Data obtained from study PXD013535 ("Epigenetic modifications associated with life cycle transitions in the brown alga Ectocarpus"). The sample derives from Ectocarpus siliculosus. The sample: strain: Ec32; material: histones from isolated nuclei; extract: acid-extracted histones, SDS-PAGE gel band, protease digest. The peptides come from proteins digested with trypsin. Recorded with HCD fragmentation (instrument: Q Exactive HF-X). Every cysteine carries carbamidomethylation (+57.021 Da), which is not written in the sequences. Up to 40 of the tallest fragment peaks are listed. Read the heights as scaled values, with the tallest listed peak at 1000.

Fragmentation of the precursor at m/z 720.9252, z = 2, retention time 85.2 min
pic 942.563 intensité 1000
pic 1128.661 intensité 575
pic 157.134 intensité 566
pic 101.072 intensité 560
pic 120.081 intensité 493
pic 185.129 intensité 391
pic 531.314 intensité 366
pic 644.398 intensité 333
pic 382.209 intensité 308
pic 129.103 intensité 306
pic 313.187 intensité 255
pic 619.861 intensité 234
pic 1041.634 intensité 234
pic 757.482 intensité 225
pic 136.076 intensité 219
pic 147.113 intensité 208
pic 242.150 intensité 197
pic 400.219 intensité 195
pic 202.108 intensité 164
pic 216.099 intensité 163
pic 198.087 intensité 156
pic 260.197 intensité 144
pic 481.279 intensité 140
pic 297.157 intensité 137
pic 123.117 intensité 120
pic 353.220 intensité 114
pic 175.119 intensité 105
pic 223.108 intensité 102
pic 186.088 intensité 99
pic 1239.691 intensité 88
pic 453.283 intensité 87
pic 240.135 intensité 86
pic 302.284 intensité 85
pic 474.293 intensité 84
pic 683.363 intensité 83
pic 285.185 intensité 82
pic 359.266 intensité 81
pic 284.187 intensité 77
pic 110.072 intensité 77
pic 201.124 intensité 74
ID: ALQSVGQIIGDVLK [99%]
Elemental formula: C64H113N17O20
Mass error: +0.7 ppm
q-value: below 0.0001
From protein: AAA+ ATPase domain-containing protein (Esi_0098_0041, D7G9F8)
Location: 54-67
Measured neutral mass: 1439.836 Da
Order not shown by the fragments: A1-L2, G6-Q7
Peak assignments: 147.113 = y1; 260.197 = y2; 359.266 = y3; 474.293 = y4; 531.314 = y5; 644.398 = y6; 757.482 = y7; 942.563 = y9; 1041.634 = y10; 1128.661 = y11; 185.129 = b2; 313.187 = b3; 400.219 = b4; 129.103 = y1-H2O; 1239.691 = y12-NH3; 619.861 = y12-H2O^2; 382.209 = b4-H2O; 481.279 = b5-H2O; 157.134 = a2; 186.088 = int(GQ); 198.087 = int(QS-H2O); 216.099 = int(QS); 242.150 = int(LQ); 101.072 = imm. Q